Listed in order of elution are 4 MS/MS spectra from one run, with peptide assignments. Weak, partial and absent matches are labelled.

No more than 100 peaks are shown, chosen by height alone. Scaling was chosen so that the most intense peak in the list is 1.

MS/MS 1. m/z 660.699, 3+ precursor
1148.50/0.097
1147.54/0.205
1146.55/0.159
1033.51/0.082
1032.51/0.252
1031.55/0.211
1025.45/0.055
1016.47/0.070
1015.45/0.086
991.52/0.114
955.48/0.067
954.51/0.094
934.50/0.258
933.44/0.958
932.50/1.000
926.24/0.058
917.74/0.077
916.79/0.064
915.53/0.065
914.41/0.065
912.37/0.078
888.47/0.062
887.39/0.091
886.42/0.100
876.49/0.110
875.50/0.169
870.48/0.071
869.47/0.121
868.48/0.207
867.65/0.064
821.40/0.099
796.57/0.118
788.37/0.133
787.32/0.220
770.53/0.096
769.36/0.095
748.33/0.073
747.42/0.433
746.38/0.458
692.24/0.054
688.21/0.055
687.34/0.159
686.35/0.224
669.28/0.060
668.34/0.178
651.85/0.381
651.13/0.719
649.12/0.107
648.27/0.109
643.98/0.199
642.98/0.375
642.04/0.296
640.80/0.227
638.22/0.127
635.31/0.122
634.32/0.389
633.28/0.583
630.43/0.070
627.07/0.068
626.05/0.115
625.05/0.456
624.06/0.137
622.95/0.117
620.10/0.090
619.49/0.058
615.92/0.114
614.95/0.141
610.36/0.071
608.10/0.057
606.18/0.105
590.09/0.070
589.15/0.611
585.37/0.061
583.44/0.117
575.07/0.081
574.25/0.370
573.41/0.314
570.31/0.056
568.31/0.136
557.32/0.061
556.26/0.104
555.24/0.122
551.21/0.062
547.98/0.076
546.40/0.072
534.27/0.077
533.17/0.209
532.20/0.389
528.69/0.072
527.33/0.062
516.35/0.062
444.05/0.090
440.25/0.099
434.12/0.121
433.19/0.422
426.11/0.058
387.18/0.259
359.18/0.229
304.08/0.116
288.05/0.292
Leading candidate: VDEREPSVISAEVKPPVK isolated at M+1 (confidence 0.40)
Peak identities:
589.15	y(16)^3
568.31	y(5)
796.57	y(7)
440.25	y(4)
770.53	b(14)^2
954.51	y(9)
912.37	b(8)
955.48	y(9) 13C
1025.45	b(9)

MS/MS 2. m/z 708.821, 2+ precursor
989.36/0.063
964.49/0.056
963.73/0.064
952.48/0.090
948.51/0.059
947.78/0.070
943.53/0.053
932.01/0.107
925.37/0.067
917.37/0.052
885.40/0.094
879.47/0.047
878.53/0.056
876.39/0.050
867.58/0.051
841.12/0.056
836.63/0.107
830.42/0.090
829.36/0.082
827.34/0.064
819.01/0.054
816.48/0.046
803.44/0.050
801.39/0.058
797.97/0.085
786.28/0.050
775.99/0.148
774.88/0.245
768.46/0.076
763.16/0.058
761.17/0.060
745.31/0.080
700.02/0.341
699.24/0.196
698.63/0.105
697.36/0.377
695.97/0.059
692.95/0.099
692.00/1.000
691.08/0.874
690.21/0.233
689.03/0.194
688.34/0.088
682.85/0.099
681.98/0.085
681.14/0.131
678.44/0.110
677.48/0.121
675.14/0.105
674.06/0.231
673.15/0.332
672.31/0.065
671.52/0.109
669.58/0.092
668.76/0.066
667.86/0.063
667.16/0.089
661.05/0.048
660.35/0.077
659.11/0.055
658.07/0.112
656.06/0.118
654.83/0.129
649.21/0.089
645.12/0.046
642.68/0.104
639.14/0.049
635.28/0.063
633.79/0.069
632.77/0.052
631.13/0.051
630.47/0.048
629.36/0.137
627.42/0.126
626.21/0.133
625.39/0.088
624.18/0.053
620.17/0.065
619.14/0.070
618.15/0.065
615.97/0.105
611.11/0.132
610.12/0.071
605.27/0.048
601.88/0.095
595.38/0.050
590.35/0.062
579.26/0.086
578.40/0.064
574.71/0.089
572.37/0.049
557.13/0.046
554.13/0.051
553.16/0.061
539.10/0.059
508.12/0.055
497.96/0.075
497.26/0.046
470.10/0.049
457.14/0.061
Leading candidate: EDIDNSLGDYFK isolated at M+1 (confidence 0.65)
Peak identities:
699.24	p-H2O^2
629.36	y(5)
829.36	y(7)
827.34	b(8)-NH3
943.53	y(8)
572.37	y(4)
630.47	y(5) 13C

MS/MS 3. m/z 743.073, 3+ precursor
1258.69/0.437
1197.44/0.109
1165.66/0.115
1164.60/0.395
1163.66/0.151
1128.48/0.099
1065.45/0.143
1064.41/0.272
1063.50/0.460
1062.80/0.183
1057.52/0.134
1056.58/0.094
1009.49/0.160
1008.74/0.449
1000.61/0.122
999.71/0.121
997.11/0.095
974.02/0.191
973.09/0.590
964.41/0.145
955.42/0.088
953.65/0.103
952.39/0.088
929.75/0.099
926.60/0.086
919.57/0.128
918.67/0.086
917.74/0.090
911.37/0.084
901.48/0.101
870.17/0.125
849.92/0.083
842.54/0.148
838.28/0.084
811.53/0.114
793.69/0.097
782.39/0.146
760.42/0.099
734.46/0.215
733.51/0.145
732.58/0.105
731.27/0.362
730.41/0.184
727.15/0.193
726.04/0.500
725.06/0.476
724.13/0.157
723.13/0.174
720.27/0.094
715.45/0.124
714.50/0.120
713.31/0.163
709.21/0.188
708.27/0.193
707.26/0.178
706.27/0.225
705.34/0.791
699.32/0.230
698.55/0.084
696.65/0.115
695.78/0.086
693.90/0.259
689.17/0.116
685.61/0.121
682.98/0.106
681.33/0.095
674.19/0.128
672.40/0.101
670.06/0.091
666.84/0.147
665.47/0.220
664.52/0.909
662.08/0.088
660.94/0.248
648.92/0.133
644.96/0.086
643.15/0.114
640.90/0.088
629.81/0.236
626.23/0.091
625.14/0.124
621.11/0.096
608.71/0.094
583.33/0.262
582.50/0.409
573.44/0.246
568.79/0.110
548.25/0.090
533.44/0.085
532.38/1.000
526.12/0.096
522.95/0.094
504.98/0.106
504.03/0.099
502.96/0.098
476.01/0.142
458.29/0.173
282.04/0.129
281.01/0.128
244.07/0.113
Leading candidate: LPAPTKPLPFTPEELEFTAK isolated at M+1 (confidence 0.99)
Chemical formula: C106H164N22O30
Theoretical neutral mass: 2225.1984 Da
Peak identities:
705.34	b(7) or y(12)^2
973.09	y(17)^2
1063.50	y(9)
1008.74	y(18)^2
582.50	b(11)^2
1164.60	y(10)
1064.41	y(9) 13C
708.27	y(6)
458.29	b(9)^2
1163.66	b(11)
282.04	b(3)
1165.66	y(10) 13C

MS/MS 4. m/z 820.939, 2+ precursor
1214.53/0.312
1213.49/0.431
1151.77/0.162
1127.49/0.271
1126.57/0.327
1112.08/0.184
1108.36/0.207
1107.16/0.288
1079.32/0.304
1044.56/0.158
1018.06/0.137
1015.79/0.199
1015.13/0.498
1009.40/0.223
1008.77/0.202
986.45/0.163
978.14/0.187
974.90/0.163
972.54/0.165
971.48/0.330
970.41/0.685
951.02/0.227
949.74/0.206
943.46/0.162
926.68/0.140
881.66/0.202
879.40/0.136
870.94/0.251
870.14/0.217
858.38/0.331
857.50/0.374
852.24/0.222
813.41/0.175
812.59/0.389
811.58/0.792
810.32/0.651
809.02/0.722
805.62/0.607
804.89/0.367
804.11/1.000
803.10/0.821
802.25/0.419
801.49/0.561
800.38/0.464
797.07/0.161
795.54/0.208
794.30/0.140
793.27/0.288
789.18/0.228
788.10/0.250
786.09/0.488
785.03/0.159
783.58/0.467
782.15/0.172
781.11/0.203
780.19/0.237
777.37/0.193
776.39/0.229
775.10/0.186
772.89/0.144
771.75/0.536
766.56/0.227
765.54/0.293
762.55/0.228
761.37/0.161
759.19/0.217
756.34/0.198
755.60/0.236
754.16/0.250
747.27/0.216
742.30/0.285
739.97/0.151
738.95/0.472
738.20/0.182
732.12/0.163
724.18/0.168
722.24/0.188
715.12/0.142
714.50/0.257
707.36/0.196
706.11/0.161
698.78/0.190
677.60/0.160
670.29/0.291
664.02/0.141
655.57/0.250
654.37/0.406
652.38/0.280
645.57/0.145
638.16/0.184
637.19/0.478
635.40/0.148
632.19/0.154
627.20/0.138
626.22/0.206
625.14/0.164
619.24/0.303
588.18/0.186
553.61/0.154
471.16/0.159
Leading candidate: LSLLSGVLDYEQFR isolated at M+1 (confidence 0.70)
Peak identities:
811.58	p-H2O^2
970.41	y(7)
783.58	b(8)
1213.49	y(10)
857.50	y(6)
971.48	y(7) 13C
1126.57	y(9)
1214.53	y(10) 13C
765.54	b(8)-H2O
670.29	b(7)
742.30	y(5)
652.38	b(7)-H2O
1127.49	y(9) 13C

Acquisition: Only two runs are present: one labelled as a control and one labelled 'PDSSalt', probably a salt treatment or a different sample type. The protease here was trypsin. Dissociation method: CID. Fragment tolerance: 0.5 m/z.